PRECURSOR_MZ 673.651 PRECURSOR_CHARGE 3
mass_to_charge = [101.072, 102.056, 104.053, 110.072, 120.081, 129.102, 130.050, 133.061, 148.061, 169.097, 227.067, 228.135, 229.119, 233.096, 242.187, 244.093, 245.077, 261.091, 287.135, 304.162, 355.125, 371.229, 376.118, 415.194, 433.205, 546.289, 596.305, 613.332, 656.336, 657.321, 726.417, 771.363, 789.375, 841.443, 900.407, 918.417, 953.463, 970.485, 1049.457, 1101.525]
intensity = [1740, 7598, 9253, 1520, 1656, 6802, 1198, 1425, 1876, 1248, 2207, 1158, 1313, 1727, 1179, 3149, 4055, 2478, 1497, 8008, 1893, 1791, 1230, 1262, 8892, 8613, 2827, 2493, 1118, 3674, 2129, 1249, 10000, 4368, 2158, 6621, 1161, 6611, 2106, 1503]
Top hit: KLEQNLDEMEDQLERE (confidence 0.99)
Modifications: none
Monoisotopic mass: 2017.9262 Da
Bond coverage: 12 of 15
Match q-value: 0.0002
Precursor neutral mass: 2017.931 Da
Matched peaks:
101.072 imm. Q
102.056 imm. E
104.053 imm. M
130.050 y1-H2O
148.061 y1
227.067 internal DE-H2O
228.135 internal NL
229.119 internal LD
233.096 internal EM-CO
242.187 b2
244.093 internal DQ
245.077 internal DE
261.091 internal EM
287.135 y2-NH3
304.162 y2
371.229 b3
376.118 internal DEM
415.194 y3-H2O
433.205 y3
546.289 y4
596.305 b5-NH3
613.332 b5
656.336 y5-H2O
657.321 y5-NH3
726.417 b6
771.363 y6-H2O
789.375 y6
841.443 b7
900.407 y7-H2O
918.417 y7
953.463 b8-NH3
970.485 b8
1049.457 y8
1101.525 b9

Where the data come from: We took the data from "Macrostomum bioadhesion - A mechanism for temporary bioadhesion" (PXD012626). Taxonomy: Macrostomum lignano. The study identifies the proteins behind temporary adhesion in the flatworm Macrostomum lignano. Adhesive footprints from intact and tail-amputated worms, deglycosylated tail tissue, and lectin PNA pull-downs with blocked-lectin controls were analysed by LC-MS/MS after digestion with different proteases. Experimental condition: strain: DV1; material: tail tissue; extract: deglycosylated. The digest was prepared with Lys-N. Spectra from Q Exactive, fragmentation method HCD.